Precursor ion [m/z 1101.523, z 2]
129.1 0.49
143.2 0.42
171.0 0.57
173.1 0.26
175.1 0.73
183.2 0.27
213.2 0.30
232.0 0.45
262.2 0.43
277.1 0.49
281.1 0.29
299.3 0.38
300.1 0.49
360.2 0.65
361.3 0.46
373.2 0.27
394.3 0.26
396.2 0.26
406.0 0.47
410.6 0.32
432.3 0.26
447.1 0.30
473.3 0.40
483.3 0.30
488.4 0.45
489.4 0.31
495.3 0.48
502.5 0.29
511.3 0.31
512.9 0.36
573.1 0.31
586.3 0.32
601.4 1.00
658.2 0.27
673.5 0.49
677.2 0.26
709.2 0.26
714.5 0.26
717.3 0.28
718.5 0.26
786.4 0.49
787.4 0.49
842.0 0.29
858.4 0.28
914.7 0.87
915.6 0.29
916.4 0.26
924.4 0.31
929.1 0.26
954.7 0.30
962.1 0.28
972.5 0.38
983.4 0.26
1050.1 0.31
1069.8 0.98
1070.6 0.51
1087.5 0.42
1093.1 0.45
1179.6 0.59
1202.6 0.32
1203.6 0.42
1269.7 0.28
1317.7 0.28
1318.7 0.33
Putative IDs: {"AVEM(+15.99)FYDDDADLSIIQGRK": "90%"}
Backbone bonds with an ion: 8 of 18 | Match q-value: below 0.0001 | Protein match: Ketol-acid reductoisomerase (NADP(+)) (ilvC, A0QUX8) | Taxon: Mycolicibacterium smegmatis | Stretches of unproven order: A1-V2, F5-D11, L12-S13, G17-K19
Peak labels:
129.1 0.49 <y1-18>
143.2 0.42 <a2>
171.0 0.57 <b2>
173.1 0.26 <unassigned>
175.1 0.73 <unassigned>
183.2 0.27 <unassigned>
213.2 0.30 <unassigned>
232.0 0.45 <unassigned>
262.2 0.43 <unassigned>
277.1 0.49 <unassigned>
281.1 0.29 <unassigned>
299.3 0.38 <unassigned>
300.1 0.49 <b3>
360.2 0.65 <y3>
361.3 0.46 <unassigned>
373.2 0.27 <unassigned>
394.3 0.26 <unassigned>
396.2 0.26 <unassigned>
406.0 0.47 <unassigned>
410.6 0.32 <unassigned>
432.3 0.26 <unassigned>
447.1 0.30 <b4>
473.3 0.40 <unassigned>
483.3 0.30 <unassigned>
488.4 0.45 <y4>
489.4 0.31 <unassigned>
495.3 0.48 <unassigned>
502.5 0.29 <unassigned>
511.3 0.31 <unassigned>
512.9 0.36 <unassigned>
573.1 0.31 <unassigned>
586.3 0.32 <unassigned>
601.4 1.00 <y5>
658.2 0.27 <unassigned>
673.5 0.49 <unassigned>
677.2 0.26 <unassigned>
709.2 0.26 <unassigned>
714.5 0.26 <y6>
717.3 0.28 <unassigned>
718.5 0.26 <unassigned>
786.4 0.49 <unassigned>
787.4 0.49 <unassigned>
842.0 0.29 <unassigned>
858.4 0.28 <unassigned>
914.7 0.87 <y8>
915.6 0.29 <y8+i>
916.4 0.26 <unassigned>
924.4 0.31 <unassigned>
929.1 0.26 <unassigned>
954.7 0.30 <unassigned>
962.1 0.28 <unassigned>
972.5 0.38 <unassigned>
983.4 0.26 <unassigned>
1050.1 0.31 <unassigned>
1069.8 0.98 <unassigned>
1070.6 0.51 <unassigned>
1087.5 0.42 <unassigned>
1093.1 0.45 <unassigned>
1179.6 0.59 <unassigned>
1202.6 0.32 <unassigned>
1203.6 0.42 <unassigned>
1269.7 0.28 <unassigned>
1317.7 0.28 <unassigned>
1318.7 0.33 <unassigned>

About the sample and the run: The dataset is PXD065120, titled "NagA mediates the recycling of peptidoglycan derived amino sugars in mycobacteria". Sample from Mycolicibacterium smegmatis. Whole-cell proteomics of Mycobacterium smegmatis wild type and a nagA deletion mutant grown in 7H9 medium to mid-exponential phase. The study asks how loss of the GlcNAc-6-P deacetylase NagA changes cell wall related protein abundance. Experimental condition: material: whole cells; medium: Middlebrook 7H9; time: mid-exponential phase (OD600 0.8); genotype: nagA deletion mutant. Proteins were digested with trypsin. Data acquired on Orbitrap Fusion. Expect fragment mass errors of up to 0.5 m/z.